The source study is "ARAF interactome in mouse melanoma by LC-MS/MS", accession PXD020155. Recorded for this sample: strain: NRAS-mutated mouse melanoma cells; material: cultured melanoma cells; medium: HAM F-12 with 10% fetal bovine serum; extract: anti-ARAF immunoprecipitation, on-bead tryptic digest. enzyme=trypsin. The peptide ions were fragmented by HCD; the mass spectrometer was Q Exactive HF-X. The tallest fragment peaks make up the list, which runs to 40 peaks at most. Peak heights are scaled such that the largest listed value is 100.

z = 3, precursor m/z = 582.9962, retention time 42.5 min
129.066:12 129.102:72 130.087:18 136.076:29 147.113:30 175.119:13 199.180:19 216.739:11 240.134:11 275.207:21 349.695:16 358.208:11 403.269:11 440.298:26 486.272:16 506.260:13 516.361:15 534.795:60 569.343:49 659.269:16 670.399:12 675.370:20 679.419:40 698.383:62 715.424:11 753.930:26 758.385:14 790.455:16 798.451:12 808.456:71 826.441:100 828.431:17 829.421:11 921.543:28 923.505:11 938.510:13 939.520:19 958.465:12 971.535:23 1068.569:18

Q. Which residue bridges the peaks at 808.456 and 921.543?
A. The match is leucine or isoleucine (L/I): gap 113.087, residue mass 113.084.

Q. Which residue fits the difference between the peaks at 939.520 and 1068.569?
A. The residue matching the gap of 129.049 is glutamate (E), residue mass 129.043.

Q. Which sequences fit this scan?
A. IRAVEEQIEYLQKK (confidence 0.99)

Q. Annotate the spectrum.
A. y1-H2O 129.102, y1-NH3 130.087, imm(Y) 136.076, y1 147.113, y2 275.207, b6^2 349.695, y3 403.269, b4 440.298, b9^2 534.795, b5 569.343, y5 679.419, b6 698.383, y6-H2O 790.455, a7 798.451, y6 808.456, b7 826.441, y7 921.543, b8 939.520, b9 1068.569

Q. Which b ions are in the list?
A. b4, b5, b6, b7, b8 and b9.